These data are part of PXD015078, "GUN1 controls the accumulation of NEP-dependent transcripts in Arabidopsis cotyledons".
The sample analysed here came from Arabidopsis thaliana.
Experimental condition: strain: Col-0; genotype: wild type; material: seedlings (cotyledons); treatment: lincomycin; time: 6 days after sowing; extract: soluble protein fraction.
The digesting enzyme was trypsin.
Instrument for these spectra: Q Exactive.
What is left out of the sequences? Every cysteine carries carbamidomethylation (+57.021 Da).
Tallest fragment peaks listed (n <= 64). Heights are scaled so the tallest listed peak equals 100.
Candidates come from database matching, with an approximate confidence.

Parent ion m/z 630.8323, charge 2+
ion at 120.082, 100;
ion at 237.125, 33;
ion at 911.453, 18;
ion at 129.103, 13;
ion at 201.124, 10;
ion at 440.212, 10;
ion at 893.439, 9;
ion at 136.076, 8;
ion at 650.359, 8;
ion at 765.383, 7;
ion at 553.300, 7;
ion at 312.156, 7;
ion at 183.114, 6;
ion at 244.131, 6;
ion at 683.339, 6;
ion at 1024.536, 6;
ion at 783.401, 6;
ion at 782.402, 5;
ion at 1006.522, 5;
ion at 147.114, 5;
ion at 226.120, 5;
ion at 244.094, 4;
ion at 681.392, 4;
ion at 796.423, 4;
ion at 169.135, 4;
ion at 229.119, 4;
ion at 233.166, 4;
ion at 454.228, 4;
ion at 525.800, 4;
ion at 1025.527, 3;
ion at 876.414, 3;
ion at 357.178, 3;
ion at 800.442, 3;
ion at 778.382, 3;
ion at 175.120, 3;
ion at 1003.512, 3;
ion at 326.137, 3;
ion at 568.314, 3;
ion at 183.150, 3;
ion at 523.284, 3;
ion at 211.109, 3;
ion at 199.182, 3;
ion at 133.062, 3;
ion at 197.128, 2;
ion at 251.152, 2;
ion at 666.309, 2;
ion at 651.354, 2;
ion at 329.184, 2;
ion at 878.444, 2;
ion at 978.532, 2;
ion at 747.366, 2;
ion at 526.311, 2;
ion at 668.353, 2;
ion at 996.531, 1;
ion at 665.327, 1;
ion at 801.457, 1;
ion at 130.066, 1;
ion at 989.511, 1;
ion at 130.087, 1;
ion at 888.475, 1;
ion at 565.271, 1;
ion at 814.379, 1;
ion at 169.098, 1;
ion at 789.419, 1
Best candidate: EVDKPVDQIFA
How sure: confident
Elemental formula: C57H89N13O19
Theoretical neutral mass: 1259.6398 Da
Explained intensity: 63%
Fragment ions:
237.125  y2
789.419  y7
229.119  b2
911.453  b8
1024.536  b9
211.109  b2-H2O
326.137  b3-H2O
454.228  b4-H2O
650.359  b6-H2O
765.383  b7-H2O
893.439  b8-H2O
1006.522  b9-H2O
201.124  a2
169.135  int(PV-CO)
197.128  int(PV)
244.094  int(DQ)
244.131  int(DK)
312.156  int(PVD)
357.178  int(DQI)
553.300  int(PVDQI)
120.082  imm F